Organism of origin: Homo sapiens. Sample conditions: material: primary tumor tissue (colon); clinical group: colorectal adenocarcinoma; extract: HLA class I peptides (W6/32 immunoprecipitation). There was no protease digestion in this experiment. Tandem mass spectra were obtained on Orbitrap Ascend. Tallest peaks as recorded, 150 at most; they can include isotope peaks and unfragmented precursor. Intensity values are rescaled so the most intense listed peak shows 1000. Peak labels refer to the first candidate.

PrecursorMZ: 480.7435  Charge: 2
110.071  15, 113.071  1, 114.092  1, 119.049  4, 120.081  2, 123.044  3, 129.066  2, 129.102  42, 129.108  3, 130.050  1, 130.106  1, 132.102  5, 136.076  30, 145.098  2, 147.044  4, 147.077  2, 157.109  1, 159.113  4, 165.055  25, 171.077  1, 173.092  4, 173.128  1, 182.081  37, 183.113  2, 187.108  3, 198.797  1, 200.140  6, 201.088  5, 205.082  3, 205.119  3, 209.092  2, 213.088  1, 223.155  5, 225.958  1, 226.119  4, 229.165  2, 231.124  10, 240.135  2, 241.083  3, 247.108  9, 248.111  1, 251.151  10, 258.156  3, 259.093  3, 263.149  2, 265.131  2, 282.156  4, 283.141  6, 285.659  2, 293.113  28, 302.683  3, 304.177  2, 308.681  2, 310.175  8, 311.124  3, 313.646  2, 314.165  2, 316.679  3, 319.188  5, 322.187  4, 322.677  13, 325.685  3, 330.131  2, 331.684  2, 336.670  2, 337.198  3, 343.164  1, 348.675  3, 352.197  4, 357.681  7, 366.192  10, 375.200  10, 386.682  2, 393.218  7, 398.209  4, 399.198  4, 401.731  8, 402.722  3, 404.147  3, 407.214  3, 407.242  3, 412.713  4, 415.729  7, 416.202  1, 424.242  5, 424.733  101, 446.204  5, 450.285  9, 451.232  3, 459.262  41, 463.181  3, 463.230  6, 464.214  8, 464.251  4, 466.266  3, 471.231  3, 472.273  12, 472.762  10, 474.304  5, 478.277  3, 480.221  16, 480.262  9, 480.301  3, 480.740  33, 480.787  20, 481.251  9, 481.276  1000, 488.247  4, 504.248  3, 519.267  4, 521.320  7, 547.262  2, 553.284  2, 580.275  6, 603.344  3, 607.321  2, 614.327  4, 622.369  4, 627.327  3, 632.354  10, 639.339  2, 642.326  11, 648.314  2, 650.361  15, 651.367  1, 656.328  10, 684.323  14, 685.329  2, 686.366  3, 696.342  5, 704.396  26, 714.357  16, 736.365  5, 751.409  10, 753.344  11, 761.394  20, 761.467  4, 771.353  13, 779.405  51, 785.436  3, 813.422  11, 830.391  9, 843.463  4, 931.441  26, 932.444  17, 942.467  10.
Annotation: 182.081 is y1 +Y | 311.124 is y2 +E | 200.140 is b2 +AK | 337.198 is b3 +H | 450.285 is b4 +L | 521.320 is b5 +A | 650.361 is b6 +E | 325.685 is b6^2+ | 779.405 is b7 +E | 293.113 is y2-18 | 183.113 is b2-17 | 319.188 is b3-18 | 632.354 is b6-18 | 316.679 is b6-18^2+ | 761.394 is b7-18 | 622.369 is a6 | 751.409 is a7 | 480.740 is prec^2+ | 322.187 is internal HLA | 330.131 is internal AEE | 451.232 is internal HLAE | 110.071 is imm H | 136.076 is imm Y | 651.367 is b6 M+1
Ranked matches: {"AKHLAEEY": "99%"}
Formula: C43H65N11O14 | Mass error: +1.2 ppm | Share of listed intensity explained: 14% | Bonds covered: 6 of 7 | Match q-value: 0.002 | Protein: WD repeat-containing protein 44 (WDR44, Q5JSH3) | Location: 439-446 | Species: Homo sapiens | Observed mass: 959.472 Da | Stretches of unproven order: A1-K2
Probable second peptide in the scan: TRTERSVL, 2+, precursor 481.28. Ions: 132.102 is y1 | 258.156 is b2 | 474.304 is y4 | 488.247 is b4 | 603.344 is y5 | 704.396 is y6